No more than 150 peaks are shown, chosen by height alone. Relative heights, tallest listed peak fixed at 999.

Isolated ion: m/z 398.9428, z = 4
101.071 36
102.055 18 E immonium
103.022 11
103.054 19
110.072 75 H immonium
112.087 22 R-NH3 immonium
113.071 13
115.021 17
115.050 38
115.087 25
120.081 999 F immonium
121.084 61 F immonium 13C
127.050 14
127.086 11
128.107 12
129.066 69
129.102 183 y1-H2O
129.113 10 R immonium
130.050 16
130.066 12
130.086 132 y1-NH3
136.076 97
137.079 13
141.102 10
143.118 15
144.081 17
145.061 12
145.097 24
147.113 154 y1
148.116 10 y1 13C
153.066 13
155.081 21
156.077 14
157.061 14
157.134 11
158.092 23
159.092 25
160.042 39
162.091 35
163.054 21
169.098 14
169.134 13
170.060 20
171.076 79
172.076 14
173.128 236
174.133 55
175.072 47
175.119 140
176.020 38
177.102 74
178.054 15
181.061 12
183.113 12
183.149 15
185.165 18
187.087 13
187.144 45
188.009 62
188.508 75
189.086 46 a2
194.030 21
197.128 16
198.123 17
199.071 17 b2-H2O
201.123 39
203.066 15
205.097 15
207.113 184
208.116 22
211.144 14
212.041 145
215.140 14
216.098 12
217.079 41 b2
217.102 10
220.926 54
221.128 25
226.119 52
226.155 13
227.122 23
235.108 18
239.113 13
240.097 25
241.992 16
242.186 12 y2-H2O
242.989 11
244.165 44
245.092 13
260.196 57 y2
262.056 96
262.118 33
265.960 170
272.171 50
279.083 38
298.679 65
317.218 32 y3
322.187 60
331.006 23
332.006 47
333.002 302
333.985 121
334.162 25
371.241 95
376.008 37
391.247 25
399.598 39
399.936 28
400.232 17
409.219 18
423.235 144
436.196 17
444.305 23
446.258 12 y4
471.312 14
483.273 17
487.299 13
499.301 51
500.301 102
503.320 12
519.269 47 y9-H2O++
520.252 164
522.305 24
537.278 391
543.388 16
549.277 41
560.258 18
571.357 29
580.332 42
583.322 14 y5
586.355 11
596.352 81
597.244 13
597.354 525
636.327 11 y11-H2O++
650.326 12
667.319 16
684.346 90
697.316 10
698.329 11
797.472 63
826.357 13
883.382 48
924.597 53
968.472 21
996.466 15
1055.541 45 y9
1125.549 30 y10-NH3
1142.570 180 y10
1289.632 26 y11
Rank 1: TDSFSCNVRHEGLK
Conf.: probable, 95%
Calculated monoisotopic mass: 1591.7413 Da
Mass error: +0.5 ppm
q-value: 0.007
Observed mass: 1591.742 Da

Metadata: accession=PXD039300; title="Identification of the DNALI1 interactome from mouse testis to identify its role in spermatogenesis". The sample under study is from Mus musculus. Proteolysis was carried out with trypsin. Fragment peaks have been charge-reduced to 1+ wherever their charge could be determined.